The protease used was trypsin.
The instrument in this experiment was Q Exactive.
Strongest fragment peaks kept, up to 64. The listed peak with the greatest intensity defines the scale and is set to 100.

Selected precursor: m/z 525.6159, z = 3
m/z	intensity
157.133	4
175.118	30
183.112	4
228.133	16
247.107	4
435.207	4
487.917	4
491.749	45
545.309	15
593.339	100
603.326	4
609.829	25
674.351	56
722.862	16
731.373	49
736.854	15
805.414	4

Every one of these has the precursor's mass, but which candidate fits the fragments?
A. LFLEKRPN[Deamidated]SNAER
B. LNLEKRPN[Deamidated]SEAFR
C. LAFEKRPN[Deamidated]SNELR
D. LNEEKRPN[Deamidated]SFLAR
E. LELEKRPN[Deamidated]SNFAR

LNEEKRPN[Deamidated]SFLAR, labeled D. Compare the matched b and y ions: 2 for A, 4 for B, 2 for C, 9 for D and 2 for E.

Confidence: almost certain
Peaks accounted for: [(175.118, "y1"), (593.339, "y5"), (805.414, "y7"), (545.309, "y9++"), (609.829, "y10++"), (674.351, "y11++"), (731.373, "y12++"), (487.917, "y12+++"), (228.133, "b2"), (491.749, "b8++"), (722.862, "y12-NH3++")]